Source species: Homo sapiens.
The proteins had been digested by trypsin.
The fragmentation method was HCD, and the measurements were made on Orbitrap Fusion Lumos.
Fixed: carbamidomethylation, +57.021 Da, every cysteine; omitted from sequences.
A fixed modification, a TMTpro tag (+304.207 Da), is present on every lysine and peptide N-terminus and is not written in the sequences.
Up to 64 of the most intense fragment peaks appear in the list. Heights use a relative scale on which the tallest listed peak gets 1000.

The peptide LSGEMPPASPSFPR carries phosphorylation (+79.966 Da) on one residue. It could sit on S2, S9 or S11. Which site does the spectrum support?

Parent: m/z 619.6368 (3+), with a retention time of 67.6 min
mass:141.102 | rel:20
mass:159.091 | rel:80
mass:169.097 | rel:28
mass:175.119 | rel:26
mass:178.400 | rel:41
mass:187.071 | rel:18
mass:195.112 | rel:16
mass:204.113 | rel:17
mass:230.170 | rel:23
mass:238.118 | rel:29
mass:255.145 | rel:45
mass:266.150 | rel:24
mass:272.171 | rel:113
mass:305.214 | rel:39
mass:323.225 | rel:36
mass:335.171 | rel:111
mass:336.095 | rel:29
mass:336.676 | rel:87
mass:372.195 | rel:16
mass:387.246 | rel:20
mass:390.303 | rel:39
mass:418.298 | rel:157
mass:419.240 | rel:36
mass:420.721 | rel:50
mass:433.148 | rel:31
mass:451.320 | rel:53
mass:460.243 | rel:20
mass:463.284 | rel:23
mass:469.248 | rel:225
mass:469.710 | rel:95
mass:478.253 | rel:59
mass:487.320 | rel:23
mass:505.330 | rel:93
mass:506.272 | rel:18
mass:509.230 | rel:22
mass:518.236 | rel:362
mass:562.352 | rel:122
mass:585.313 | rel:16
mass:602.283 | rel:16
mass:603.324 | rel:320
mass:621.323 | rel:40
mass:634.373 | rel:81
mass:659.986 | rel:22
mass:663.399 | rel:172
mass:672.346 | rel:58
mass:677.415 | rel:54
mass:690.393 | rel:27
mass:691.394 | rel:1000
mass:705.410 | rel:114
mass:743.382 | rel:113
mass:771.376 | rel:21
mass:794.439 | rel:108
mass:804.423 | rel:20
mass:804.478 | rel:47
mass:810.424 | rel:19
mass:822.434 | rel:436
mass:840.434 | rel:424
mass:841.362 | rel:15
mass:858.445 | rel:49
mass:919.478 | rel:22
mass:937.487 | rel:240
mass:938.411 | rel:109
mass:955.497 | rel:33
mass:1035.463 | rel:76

It is S9, and not S11, that fits y4 at 506.272 and y5 at 603.324. Ion evidence (y9++ at 518.236, b4 at 691.394 and b5 at 822.434) fits S9, not S2. Localized to S9: LSGEMPPAS(ph)PSFPR.

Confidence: near certain
Peak assignments: y1 175.119, y2 272.171, y3 419.240, y4 506.272, y5 603.324, y7 841.362, y8 938.411, y8++ 469.710, y9 1035.463, y9++ 518.236, b1 418.298, b2 505.330, b3 562.352, b4 691.394, b5 822.434, b6 919.478, y2-NH3 255.145, y5-H2O 585.313, y6-H3PO4 672.346, y6-H3PO4++ 336.676, y7-H3PO4 743.382, y7-H3PO4++ 372.195, y8-H3PO4 840.434, y8-H3PO4++ 420.721, y9-H3PO4 937.487, y9-H3PO4++ 469.248, y9-H2O++ 509.230, b2-H2O 487.320, b5-H2O 804.423, a1 390.303, a4 663.399, a5 794.439, internal PA-CO 141.102, internal PA 169.097, internal GE 187.071, internal PP 195.112, internal PPA 266.150, internal PAS(ph) 336.095, internal PPAS(ph) 433.148, tag ion 305.214